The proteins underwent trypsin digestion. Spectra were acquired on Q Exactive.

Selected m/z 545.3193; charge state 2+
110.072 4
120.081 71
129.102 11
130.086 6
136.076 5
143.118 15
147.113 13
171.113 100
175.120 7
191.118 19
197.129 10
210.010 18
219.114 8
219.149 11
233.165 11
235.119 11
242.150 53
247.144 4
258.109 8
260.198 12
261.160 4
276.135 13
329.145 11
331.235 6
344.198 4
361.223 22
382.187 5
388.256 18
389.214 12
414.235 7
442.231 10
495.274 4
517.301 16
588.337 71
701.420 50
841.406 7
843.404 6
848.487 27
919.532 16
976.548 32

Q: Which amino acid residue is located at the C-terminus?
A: K = lysine.

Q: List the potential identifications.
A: LGAFIAEGALK
Conf.: 0.99

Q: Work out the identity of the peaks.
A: [(171.113, "b(2)"), (588.337, "y(6)"), (120.081, "Imm-F"), (242.150, "b(3)"), (701.420, "y(7)"), (976.548, "y(10)"), (848.487, "y(8)"), (191.118, "AF-CO internal"), (388.256, "y(4)"), (517.301, "y(5)"), (919.532, "y(9)"), (143.118, "a(2)"), (147.113, "y(1)"), (276.135, "GAF internal"), (260.198, "y(2)"), (233.165, "FI-CO internal"), (329.145, "AEGA internal"), (129.102, "y(1)-H2O"), (219.114, "AF internal"), (258.109, "AEG internal"), (130.086, "y(1)-NH3"), (331.235, "y(3)"), (261.160, "FI internal")]

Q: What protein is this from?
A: UDP-N-acetylmuramoyl-tripeptide--D-alanyl-D-alanine ligase (murF, P96613), residues 394 to 404.